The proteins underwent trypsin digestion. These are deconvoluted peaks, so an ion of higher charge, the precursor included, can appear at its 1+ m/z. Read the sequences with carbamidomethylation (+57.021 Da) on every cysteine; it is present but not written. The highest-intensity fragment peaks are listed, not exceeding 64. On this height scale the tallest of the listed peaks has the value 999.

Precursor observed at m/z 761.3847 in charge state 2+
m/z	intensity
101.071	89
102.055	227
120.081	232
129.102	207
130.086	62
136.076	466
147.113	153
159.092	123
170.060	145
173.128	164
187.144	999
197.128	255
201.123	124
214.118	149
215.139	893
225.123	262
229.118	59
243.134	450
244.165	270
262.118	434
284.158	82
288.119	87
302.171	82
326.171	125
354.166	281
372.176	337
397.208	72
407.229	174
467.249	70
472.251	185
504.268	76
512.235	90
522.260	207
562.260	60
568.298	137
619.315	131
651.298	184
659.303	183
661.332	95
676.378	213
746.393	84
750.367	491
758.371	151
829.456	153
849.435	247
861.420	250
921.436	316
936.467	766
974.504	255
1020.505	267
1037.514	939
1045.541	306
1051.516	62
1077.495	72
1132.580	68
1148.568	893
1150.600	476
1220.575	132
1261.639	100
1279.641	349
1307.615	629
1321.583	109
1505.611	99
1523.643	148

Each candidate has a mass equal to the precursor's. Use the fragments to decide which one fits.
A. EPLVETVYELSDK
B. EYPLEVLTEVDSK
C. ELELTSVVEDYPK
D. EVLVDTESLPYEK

Answer: C (ELELTSVVEDYPK). Matches among the b and y ions: 2 for A, 1 for B, 13 for C and 2 for D.

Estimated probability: 99%
Peaks accounted for: {"147.113": "y1", "244.165": "y2", "407.229": "y3", "522.260": "y4", "651.298": "y5", "750.367": "y6", "849.435": "y7", "936.467": "y8", "1037.514": "y9", "1150.600": "y10", "1279.641": "y11", "243.134": "b2", "372.176": "b3", "129.102": "y1-H2O", "130.086": "y1-NH3", "1132.580": "y10-H2O", "1261.639": "y11-H2O", "225.123": "b2-H2O", "354.166": "b3-H2O", "467.249": "b4-H2O", "568.298": "b5-H2O", "102.055": "a1", "215.139": "a2", "201.123": "int(VE-CO)", "229.118": "int(VE)", "284.158": "int(LTS-H2O)", "302.171": "int(LTS)", "136.076": "immonium Y"}